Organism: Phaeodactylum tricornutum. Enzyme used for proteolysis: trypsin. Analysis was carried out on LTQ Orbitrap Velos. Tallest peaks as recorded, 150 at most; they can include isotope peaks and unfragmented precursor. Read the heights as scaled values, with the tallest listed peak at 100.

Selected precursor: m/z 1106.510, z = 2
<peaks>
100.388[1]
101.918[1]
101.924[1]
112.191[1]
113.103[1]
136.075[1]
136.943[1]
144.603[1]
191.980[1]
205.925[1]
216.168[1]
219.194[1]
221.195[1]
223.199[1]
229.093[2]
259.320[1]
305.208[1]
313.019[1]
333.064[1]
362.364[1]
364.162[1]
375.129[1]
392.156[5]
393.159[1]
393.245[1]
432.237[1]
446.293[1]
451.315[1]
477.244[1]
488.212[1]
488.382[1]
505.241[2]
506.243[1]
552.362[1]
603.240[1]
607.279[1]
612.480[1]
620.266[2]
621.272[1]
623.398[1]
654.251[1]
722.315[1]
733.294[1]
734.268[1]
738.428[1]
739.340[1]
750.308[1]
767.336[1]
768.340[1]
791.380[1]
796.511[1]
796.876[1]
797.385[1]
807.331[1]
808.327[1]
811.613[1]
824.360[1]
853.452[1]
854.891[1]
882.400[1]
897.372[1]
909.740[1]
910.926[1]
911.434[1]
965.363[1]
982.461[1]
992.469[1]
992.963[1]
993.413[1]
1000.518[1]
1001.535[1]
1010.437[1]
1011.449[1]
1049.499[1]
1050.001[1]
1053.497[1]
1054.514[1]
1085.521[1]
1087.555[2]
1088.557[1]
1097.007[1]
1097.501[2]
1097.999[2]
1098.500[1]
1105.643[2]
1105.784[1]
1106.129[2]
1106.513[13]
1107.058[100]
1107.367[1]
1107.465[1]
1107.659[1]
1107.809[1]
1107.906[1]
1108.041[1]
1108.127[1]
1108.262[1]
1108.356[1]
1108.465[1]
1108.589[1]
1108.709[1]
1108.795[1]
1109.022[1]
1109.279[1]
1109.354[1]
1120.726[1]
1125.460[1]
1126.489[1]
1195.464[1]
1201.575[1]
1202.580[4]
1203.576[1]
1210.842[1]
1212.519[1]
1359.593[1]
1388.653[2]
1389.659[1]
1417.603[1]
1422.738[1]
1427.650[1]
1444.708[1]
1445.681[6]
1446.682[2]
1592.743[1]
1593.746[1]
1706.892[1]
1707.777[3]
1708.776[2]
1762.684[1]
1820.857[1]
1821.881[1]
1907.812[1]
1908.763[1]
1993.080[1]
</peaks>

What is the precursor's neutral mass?
M = (m/z − 1.00728) × 2 = 2211.005 Da.

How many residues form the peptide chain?
It has 16 residues.

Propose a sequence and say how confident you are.
NNYIDFGWDSFDDATK[+304.2054]
Confidence: very strong

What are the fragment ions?
mz,ion
113.103,reporter ion
136.075,Imm-Y
229.093,b2
364.162,a3
375.129,b3-NH3
392.156,b3
393.159,b3 isotope
451.315,y1
477.244,a4
488.212,b4-NH3
505.241,b4
506.243,b4 isotope
552.362,y2
603.240,b5-NH3
620.266,b5
621.272,b5 isotope
623.398,y3
738.428,y4
739.340,a6
750.308,b6-NH3
767.336,b6
768.340,b6 isotope
796.876,y11++
797.385,y11++ isotope
807.331,b7-NH3
808.327,b7-NH3 isotope
824.360,b7
853.452,y5
910.926,y13++
911.434,y13++ isotope
992.469,y14++
992.963,y14++ isotope
993.413,b8-NH3
1000.518,y6
1010.437,b8
1011.449,b8 isotope
1049.499,y15++
1050.001,y15++ isotope
1087.555,y7
1088.557,y7 isotope
1097.501,prec-H2O++
1097.999,prec-H2O++ isotope
1098.500,prec-H2O++ 2nd isotope
1106.513,prec++
1125.460,b9
1195.464,b10-NH3
1202.580,y8
1203.576,y8 isotope
1388.653,y9
1389.659,y9 isotope
1427.650,y10-H2O
1445.681,y10
1446.682,y10 isotope
1592.743,y11
1593.746,y11 isotope
1707.777,y12
1708.776,y12 isotope
1820.857,y13

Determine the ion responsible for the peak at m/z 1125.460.
The ion at m/z 1125.460 is b9, corresponding to the first 9 residues (NNYIDFGWD), charge 1+.

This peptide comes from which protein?
Protein fucoxanthin chlorophyll a/c protein (Lhcf9, B7G955), residues 148 to 163.